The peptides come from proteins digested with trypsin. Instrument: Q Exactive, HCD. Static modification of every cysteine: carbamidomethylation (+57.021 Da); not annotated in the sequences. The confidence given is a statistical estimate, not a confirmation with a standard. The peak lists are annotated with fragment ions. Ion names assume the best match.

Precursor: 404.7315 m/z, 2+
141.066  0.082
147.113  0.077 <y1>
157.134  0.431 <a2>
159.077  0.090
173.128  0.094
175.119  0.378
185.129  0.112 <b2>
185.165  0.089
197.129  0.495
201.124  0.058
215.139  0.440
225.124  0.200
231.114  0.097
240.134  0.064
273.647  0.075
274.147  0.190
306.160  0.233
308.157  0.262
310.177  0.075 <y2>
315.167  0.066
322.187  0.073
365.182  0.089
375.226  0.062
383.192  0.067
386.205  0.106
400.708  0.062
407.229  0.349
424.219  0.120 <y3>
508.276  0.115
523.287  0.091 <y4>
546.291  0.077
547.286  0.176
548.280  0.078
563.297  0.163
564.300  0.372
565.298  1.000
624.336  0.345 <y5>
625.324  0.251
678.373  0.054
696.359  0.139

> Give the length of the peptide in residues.
The peptide has 7 residues.

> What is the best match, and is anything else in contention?
1) ALTVNYK, probability 0.99

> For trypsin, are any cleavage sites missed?
Zero missed sites.